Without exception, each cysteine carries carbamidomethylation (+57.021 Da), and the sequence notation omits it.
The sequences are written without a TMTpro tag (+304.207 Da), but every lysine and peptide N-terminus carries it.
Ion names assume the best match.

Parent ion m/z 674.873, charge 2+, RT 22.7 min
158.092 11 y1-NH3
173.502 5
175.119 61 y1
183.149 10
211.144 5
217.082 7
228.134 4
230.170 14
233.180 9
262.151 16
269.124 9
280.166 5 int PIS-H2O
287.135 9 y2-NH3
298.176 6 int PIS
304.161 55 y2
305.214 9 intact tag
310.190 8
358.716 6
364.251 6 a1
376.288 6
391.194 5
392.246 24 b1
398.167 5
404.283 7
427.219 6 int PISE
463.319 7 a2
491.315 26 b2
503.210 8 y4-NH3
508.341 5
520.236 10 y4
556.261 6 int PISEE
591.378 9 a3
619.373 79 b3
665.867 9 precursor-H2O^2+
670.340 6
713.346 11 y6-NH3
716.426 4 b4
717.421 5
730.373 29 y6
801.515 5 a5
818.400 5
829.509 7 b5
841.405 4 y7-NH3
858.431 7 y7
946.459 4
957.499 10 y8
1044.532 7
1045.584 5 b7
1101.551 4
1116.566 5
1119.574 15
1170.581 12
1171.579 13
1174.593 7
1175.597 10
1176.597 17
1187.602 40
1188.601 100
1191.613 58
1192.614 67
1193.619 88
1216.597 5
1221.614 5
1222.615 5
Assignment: SVQPISEER, probability 99%
Calculated mass: 1347.7319 Da | Share of listed intensity explained: 42% | Backbone bonds with an ion: 7 of 8
Further peaks fit a co-eluting peptide: VQGGALEESR (2+), giving y2 262.151, y3 391.194, b5 717.421, y8 818.400, y9 946.459

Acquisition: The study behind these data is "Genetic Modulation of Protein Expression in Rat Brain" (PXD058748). The sample was sourced from Rattus norvegicus. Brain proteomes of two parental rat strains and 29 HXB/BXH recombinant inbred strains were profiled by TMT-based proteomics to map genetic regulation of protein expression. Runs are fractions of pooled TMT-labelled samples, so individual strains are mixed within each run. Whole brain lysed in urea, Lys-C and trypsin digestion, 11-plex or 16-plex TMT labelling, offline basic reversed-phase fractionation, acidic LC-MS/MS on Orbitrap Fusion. The sample: material: whole brain. Proteins were proteolysed with trypsin. Precursors were fragmented using HCD; instrument: Orbitrap Fusion.